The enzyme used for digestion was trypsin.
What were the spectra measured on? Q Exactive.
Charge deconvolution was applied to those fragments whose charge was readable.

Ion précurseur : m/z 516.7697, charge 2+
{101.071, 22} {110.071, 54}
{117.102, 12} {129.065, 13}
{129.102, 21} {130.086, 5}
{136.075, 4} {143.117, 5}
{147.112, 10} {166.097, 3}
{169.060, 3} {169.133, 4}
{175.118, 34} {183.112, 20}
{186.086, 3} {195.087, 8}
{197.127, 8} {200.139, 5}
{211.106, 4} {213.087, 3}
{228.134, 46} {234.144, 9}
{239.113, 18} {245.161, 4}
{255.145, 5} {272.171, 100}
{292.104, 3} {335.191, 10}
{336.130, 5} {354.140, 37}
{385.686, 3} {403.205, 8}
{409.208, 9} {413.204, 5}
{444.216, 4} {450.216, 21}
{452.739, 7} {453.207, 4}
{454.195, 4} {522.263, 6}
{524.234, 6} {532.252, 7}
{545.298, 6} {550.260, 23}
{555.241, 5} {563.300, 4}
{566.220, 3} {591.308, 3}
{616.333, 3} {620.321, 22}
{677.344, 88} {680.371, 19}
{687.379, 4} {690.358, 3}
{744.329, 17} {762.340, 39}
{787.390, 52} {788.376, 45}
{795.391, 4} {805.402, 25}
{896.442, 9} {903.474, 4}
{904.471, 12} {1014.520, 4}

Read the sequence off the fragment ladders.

The precursor ion at m/z 516.7697 carries charge 2+, so its neutral mass is 1031.525 Da.

Reading from the C-terminal end, the y series starts at water plus a proton (19.018):
y1 147.112: +128.094 = K
y2 234.144: +87.032 = S
y3 335.191: +101.047 = T
y4 450.216: +115.025 = D
y5 563.300: +113.084 = L/I
y6 620.321: +57.021 = G
y7 677.344: +57.023 = G
y8 805.402: +128.058 = Q
y9 904.471: +99.069 = V
Mass difference, last y ion to MH+: 128.06 = perhaps Q, or A + G (order unknown)

b ladder, read from the N-terminal end, beginning with a proton (1.007):
b(n) 129.065: +128.058 = perhaps Q, or A + G (order unknown)
b(n) 228.134: +99.069 = V

Reading, N- to C-terminus: <gap 128.058>VQGGLDTSK (unresolved stretches are given as masses). L is written for L/I.

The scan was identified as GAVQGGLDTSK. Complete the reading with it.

- GA: calculated 128.059, observed 128.058
Its calculated mass is 1031.525 Da, and the precursor gives 1031.525.

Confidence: 99%
Interpreted peaks:
677.34: y7
787.39: y8-H2O
228.13: b3
788.38: y8-NH3
805.40: y8
620.32: y6
101.07: a2
129.10: y1-H2O
450.22: y4
129.07: b2
904.47: y9
335.19: y3
147.11: y1
234.14: y2
403.21: y8++
452.74: y9++
200.14: a3
130.09: y1-NH3
453.21: b6-NH3
563.30: y5
186.09: QG internal